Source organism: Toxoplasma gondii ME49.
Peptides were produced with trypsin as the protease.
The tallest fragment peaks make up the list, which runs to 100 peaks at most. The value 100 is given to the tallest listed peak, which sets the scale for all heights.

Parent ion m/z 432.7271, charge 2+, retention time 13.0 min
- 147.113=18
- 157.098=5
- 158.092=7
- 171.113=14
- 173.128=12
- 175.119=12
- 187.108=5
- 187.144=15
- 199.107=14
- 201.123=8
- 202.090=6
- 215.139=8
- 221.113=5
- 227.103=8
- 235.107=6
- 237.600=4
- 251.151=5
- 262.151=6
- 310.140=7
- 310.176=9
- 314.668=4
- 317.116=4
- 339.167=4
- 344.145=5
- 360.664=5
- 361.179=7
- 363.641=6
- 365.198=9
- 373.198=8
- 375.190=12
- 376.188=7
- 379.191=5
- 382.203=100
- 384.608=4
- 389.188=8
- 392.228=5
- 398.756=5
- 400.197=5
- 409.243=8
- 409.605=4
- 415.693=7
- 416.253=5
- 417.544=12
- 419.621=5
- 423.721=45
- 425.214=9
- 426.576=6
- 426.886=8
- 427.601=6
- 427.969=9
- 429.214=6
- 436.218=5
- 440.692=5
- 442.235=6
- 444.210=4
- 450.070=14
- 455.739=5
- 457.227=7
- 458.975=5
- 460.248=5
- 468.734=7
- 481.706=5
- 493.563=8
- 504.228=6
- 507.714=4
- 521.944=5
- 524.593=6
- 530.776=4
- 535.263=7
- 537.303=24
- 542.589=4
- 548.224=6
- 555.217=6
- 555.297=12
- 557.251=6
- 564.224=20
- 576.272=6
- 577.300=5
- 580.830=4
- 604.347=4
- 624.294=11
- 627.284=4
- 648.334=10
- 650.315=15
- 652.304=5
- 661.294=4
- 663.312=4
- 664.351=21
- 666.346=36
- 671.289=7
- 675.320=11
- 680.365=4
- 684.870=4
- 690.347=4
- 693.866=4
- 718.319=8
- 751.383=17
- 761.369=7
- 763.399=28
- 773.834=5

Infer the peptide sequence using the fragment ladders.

The precursor at m/z 432.7271 with charge 2+ has a neutral mass of 863.440 Da.

y series, C-terminal end first, starting from the mass of water plus a proton (19.018):
y1 147.113: +128.095 = K
y2 310.176: +163.063 = Y
y3 409.243: +99.067 = V
y ion 537.303: +128.060 = a mass that would fit Q, or A + G
y ion 666.346: +129.043 = E
y ion 763.399: +97.053 = P
Gap between the last y ion and the whole peptide (MH+): 101.05 = T

Reading, N- to C-terminus: TPE[128.060 Da]VYK (unresolved stretches are given as masses).

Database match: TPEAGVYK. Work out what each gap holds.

The gap of 128.060 is AG, calculated 128.059.
Whole peptide: calculated 863.439 Da, measured 863.440.

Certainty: confident
Peaks accounted for:
m/z 147.113: y1
m/z 171.113: a2
m/z 199.107: b2
m/z 310.140: b3-H2O
m/z 310.176: y2
m/z 373.198: y7-H2O²⁺
m/z 382.203: y7²⁺
m/z 409.243: y3
m/z 423.721: precursor-H2O²⁺
m/z 537.303: y5
m/z 648.334: y6-H2O
m/z 666.346: y6
m/z 763.399: y7